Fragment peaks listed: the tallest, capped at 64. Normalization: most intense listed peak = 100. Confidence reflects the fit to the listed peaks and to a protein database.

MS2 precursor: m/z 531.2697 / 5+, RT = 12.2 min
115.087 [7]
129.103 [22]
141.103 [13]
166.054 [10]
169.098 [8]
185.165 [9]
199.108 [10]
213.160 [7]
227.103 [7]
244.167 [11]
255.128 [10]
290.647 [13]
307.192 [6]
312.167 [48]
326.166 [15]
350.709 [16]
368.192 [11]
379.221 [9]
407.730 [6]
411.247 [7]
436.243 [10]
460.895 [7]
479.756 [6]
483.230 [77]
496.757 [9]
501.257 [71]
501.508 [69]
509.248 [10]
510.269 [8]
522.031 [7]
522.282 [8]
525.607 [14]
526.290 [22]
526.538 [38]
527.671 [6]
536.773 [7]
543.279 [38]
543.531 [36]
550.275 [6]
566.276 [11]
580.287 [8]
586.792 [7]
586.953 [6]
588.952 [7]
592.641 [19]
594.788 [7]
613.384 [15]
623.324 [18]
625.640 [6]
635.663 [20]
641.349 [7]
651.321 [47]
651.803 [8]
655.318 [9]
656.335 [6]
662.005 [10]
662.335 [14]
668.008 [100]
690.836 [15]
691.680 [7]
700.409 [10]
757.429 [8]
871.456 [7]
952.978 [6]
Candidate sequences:
1. GGPRDPAPEKSRASSSGGSGGGSGGRVPK - 90%
Modifications: none | Formula: C106H178N40O40 | Error: -0.1 ppm | From protein: Microtubule-associated serine/threonine-protein kinase 3 (MAST3, O60307) | Organism: Homo sapiens | Order not shown by the fragments: G1-D5, K10-S16, G24-V27, P28-K29
Fragment ions:
* 244.17 = y2
* 613.38 = y6
* 307.19 = y6 2+
* 700.41 = y7
* 350.71 = y7 2+
* 757.43 = y8
* 379.22 = y8 2+
* 407.73 = y9 2+
* 436.24 = y10 2+
* 479.76 = y11 2+
* 536.77 = y13 2+
* 592.64 = y20 3+
* 952.98 = y21 2+
* 635.66 = y21 3+
* 668.01 = y22 3+
* 691.68 = y23 3+
* 483.23 = b5
* 580.29 = b6
* 290.65 = b6 2+
* 651.32 = b7
* 326.17 = b7 2+
* 129.10 = y1-H2O
* 623.32 = a7
* 527.67 = p-H2O 5+

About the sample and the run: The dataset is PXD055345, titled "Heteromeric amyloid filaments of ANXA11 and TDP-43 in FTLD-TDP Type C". The sample was obtained from Homo sapiens. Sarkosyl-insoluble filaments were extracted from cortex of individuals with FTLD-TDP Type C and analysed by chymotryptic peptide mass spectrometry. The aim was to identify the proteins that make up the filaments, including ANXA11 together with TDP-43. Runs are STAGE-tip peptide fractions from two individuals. Sample details: material: prefrontal cortex, sarkosyl-insoluble filament extract; clinical group: FTLD-TDP type C; extract: sarkosyl-insoluble, chymotrypsin digest; fraction: 3. enzyme=chymotrypsin. MS/MS on Q Exactive Plus, fragmentation by HCD.